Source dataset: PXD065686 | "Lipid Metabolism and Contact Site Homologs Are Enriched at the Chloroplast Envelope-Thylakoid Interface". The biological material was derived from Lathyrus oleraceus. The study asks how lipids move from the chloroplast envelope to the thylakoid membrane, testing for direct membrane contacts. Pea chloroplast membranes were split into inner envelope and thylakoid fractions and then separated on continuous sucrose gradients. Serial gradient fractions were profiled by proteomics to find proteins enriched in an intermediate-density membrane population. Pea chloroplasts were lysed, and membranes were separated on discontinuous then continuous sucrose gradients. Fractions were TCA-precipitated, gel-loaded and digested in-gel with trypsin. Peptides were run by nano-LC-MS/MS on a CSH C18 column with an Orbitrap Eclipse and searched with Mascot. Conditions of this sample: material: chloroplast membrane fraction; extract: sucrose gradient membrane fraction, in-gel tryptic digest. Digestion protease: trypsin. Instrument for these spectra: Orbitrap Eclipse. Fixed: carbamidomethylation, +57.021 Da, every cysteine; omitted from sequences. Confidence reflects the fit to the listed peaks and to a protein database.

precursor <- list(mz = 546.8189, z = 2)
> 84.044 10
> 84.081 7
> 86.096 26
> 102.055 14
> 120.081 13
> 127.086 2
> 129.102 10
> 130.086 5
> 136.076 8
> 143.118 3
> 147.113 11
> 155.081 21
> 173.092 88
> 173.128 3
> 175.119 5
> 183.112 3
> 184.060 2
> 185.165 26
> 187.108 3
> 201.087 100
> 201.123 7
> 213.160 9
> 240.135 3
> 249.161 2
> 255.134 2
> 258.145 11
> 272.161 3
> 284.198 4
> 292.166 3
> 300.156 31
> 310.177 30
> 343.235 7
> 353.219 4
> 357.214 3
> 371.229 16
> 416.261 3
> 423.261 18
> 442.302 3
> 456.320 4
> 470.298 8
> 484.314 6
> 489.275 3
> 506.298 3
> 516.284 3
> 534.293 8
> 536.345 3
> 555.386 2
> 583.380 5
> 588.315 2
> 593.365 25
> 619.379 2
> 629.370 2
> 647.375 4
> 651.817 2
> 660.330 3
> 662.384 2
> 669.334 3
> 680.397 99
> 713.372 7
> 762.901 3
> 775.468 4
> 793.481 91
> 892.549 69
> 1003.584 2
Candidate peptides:
1. AEVLSGLLYK (99%)
Calculated monoisotopic mass: 1091.6227 Da
Matched intensity: 84%
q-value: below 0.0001
Protein's organism: Pisum sativum
Observed mass: 1091.623 Da
Order not fixed by the main ion series: A1-E2
Peaks accounted for: 84.044 imm. E-H2O | 84.081 imm. K-NH3 | 86.096 imm. L/I | 102.055 imm. E | 129.102 y1-H2O | 130.086 y1-NH3 | 136.076 imm. Y | 147.113 y1 | 173.092 a2 | 173.128 int. LS-CO | 183.112 int. LS-H2O | 185.165 int. VL-CO | 201.087 b2 | 201.123 int. LS | 213.160 int. VL | 240.135 int. LSG-H2O | 258.145 int. LSG | 272.161 a3 | 284.198 int. GLL | 292.166 y2-H2O | 300.156 b3 | 310.177 y2 | 357.214 int. VLSG | 371.229 int. LSGL | 423.261 y3 | 536.345 y4 | 593.365 y5 | 662.384 y6-H2O | 680.397 y6 | 775.468 y7-H2O | 793.481 y7 | 892.549 y8 | 1003.584 y9-H2O